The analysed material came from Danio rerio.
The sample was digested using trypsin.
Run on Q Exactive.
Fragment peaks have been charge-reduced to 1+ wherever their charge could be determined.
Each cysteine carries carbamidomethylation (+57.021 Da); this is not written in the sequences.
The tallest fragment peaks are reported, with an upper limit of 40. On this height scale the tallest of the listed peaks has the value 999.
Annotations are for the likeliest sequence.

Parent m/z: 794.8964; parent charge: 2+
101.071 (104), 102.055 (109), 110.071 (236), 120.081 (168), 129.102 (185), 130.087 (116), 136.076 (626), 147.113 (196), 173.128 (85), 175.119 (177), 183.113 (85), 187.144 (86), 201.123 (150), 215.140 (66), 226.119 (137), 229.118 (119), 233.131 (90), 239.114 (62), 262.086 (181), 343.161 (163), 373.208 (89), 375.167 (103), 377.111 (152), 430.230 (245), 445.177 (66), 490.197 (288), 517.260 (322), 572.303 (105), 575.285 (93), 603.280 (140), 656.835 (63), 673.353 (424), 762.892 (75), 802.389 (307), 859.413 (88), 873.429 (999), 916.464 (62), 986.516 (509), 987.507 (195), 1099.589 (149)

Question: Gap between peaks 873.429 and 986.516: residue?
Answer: That is a gap of 113.087, so it matches leucine or isoleucine (L/I) (residue mass 113.084).

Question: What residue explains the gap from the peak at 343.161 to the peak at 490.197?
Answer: Subtraction gives 147.036, which matches the residue mass of methionine (M) with oxidation (147.035).

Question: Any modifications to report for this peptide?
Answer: The answer is yes: oxidation on M4.

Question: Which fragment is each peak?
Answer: y9 (873.429), y10 (986.516), y7 (673.353), y5 (517.260), y8 (802.389), b4 (490.197), y4 (430.230), y1 (147.113), y1-H2O (129.102), NM[Oxidation] internal (262.086), b3 (343.161), DNM[Oxidation] internal (377.111), a2 (201.123), y11 (1099.589), b5 (603.280), b2 (229.118), y1-NH3 (130.087), Imm-E (102.055), NM[Oxidation]L internal (375.167), a5 (575.285), y3 (373.208)

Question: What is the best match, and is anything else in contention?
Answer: LDNM[Oxidation]LLAEGVSGPEK, high

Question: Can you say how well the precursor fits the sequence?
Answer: theoretical_mz=794.8980; error=-2.0 ppm.

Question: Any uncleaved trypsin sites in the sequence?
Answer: It has none.

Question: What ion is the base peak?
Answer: At m/z 873.429 the ion is y9, which denotes the last 9 residues (AEGVSGPEK), charge 1+.

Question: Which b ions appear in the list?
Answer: b2, b3, b4 and b5.